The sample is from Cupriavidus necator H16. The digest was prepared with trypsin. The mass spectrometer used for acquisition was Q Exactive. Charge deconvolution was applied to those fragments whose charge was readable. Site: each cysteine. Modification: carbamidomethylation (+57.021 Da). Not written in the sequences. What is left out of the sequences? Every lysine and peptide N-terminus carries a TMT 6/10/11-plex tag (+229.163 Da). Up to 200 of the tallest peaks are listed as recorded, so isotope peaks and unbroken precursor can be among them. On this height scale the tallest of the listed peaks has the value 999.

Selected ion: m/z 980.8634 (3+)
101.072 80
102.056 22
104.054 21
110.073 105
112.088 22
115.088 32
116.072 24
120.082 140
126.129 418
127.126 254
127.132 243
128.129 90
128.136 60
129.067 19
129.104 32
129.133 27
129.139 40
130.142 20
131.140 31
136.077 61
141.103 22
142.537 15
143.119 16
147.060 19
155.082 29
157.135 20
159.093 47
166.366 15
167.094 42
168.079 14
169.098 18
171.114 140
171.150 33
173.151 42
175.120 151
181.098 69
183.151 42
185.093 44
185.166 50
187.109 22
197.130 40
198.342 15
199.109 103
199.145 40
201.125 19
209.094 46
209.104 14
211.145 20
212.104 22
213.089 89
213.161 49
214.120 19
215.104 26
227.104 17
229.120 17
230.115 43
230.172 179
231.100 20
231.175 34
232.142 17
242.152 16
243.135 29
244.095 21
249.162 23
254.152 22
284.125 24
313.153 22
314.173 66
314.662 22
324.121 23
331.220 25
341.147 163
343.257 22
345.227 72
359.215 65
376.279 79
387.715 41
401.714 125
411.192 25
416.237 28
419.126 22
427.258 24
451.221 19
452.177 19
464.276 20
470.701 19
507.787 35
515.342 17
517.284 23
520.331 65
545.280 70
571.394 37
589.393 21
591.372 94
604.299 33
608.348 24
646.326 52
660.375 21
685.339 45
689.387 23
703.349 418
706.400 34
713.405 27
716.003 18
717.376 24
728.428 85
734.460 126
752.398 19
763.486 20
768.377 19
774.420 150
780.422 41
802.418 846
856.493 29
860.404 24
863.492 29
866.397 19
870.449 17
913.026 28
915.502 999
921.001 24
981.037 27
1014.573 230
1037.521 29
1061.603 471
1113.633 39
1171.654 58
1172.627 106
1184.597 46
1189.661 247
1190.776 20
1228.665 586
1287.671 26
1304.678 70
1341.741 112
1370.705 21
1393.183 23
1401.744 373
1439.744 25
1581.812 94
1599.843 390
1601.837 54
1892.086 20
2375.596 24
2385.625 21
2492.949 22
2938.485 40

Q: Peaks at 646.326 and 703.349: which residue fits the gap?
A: Difference 57.023, in line with glycine (G) (residue mass 57.021).

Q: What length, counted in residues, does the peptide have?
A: It has 25 residues.

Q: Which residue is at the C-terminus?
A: Arginine [R].

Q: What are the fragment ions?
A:
y1: 175.12
y3: 345.23
y5: 571.39
y6: 734.46
y7: 863.49
y9: 1061.60
y10: 1189.66
y11: 1304.68
y12: 1401.74
y14: 1599.84
b1: 359.22
b2: 416.24
b3: 545.28
b4: 646.33
b5: 703.35
b6: 802.42
b7: 915.50
b8: 1014.57
b9: 1113.63
b10: 1228.67
b11: 1341.74
y10-H2O: 1171.65
y10-NH3: 1172.63
y11-NH3: 1287.67
b5-H2O: 685.34
a1: 331.22
a3: 517.28
a6: 774.42
int. LG-CO: 143.12
int. LG: 171.11
int. VV-CO: 171.15
int. PT-H2O: 181.10
int. LP-CO: 183.15
int. PD-CO: 185.09
int. VL-CO: 185.17
int. VD-CO: 187.11
int. PT: 199.11
int. VV: 199.15
int. DL-CO: 201.13
int. LP: 211.15
int. PD: 213.09
int. VL: 213.16
int. VD: 215.10
int. DL: 229.12
int. ET: 231.10
int. DQ: 244.10
int. VVD: 314.17
int. PDQ: 341.15
int. PTPD: 411.19
int. LVVD: 427.26
int. PTEYL: 604.30
imm(Q): 101.07
imm(E): 102.06
imm(R-NH3): 112.09
imm(Y): 136.08
cleaved tag: 230.17
tag reporter: 126.13
tag reporter: 127.13
tag reporter: 127.13
tag reporter: 128.13
tag reporter: 128.14
tag reporter: 129.13
tag reporter: 129.14
tag reporter: 130.14
tag reporter: 131.14
cleaved tag 13C: 231.18

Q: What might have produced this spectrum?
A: EGETGVLVVDLPTPDQPTEYLLGLR
Est. probability: 99%

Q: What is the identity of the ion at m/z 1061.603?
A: The ion at m/z 1061.603 is y9, corresponding to the last 9 residues (PTEYLLGLR), charge 1+.

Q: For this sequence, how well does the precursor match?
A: A theoretical m/z of 980.8638 puts the error at -0.4 ppm.